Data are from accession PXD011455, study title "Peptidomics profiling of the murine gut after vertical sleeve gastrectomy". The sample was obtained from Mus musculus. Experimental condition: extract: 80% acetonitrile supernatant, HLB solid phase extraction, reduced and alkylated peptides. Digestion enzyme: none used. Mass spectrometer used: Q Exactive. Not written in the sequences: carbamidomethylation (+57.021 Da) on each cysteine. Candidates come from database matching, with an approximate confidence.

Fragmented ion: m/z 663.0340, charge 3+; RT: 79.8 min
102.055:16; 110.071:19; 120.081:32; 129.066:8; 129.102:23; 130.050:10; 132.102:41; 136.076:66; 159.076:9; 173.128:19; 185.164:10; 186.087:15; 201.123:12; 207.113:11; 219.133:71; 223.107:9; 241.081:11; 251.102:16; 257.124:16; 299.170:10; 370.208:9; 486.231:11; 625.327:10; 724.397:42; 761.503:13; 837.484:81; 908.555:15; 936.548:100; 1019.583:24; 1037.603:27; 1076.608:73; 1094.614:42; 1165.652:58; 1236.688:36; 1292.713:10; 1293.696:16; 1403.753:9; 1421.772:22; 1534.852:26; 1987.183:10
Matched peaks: y1+ +L = 132.102, y2+ +S = 219.133, b1+ +[Acetyl]-S = 130.050, b5+ = 625.327, b6+ +V = 724.397, b7+ +L = 837.484, b8+ +V = 936.548, b9+ +T = 1037.603, b10+ +G = 1094.614, b11+ +A = 1165.652, b12+ +A = 1236.688, b14+ +GQ = 1421.772, b15+ +I = 1534.852, y2-H2O+ = 201.123, b2-H2O+ = 241.081, b9-H2O+ = 1019.583, b10-H2O+ = 1076.608, b14-H2O+ = 1403.753, a1+ = 102.055, a8+ = 908.555, internal-GA = 129.066, internal-TG = 159.076, internal-GQ = 186.087, internal-YS-CO = 223.107, internal-YS = 251.102, internal-AGQ = 257.124, internal-GQI = 299.170, internal-AGQI = 370.208, Imm-Y = 136.076
Top hit: [Acetyl]-SEPIRVLVTGAAGQIAYSL
Posterior probability: 99%
Chemical formula: C89H147N23O28
Calculated mass: 1986.0786 Da
Explained intensity: 84%
Bonds covered: 13 of 18
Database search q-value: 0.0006
Source protein: Malate dehydrogenase, cytoplasmic (Mdh1, P14152)
Position in protein: 2-20
Neutral mass: 1986.080 Da
Stretches of unproven order: E2-R5, G13-Q14, A16-Y17